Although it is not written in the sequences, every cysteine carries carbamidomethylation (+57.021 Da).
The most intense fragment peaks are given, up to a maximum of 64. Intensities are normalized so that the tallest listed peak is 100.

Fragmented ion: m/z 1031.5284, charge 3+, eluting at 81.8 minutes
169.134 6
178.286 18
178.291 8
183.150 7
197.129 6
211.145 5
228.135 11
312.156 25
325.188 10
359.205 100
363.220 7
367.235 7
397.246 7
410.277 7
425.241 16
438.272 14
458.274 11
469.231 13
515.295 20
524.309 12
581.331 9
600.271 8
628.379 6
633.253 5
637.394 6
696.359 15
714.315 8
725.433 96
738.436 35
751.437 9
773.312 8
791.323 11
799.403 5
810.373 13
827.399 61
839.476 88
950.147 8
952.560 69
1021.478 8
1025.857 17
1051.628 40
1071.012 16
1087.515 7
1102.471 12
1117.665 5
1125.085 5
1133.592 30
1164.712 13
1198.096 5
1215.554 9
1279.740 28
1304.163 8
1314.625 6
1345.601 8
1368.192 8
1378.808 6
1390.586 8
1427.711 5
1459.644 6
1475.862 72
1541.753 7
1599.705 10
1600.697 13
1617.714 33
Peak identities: internal-PV-CO 169.134; internal-PI-CO 183.150; internal-PV 197.129; internal-PI 211.145; b2 228.135; internal-PVD 312.156; b3 325.188; y3 359.205; y7++ 363.220; internal-PLGV 367.235; a4 410.277; internal-PVDI 425.241; b4 438.272; y4 458.274; internal-PIE[Methyl]D 469.231; y5 515.295; internal-PVDIV 524.309; b5 581.331; internal-PIE[Methyl]DM 600.271; y6 628.379; internal-PYDE[Methyl]N 633.253; internal-PVDIVL 637.394; b6 696.359; y7 725.433; y14++ 738.436; a7 799.403; b7-NH3 810.373; b7 827.399; y8 839.476; y9 952.560; precursor-NH3+++ 1025.857; y10 1051.628; b9 1087.515; y21-NH3++ 1125.085; y21++ 1133.592; y11 1164.712; y12 1279.740; b11 1345.601; y13 1378.808; b12 1459.644; y14 1475.862; b14-H2O 1599.705; b14-NH3 1600.697; b14 1617.714
Ranked matches:
1. INPIE[Methyl]DMPYDE[Methyl]NGTPVDIVLNPLGVPSR - 60%
2. INPIE[Methyl]DMPYD[Methyl]ENGTPVDIVLNPLGVPSR - 25%
Species: Escherichia coli
Precursor neutral mass: 3091.563 Da

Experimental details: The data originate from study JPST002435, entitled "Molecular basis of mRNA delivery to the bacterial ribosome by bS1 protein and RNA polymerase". Derived from Escherichia coli. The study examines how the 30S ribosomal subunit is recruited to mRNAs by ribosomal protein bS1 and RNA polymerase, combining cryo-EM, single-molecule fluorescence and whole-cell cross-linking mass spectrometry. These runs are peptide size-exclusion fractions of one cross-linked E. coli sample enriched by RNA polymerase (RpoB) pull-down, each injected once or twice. Sample conditions: fraction: peptide SEC fraction 6. Protease: trypsin. MS/MS on Orbitrap Fusion Lumos, fragmentation by HCD.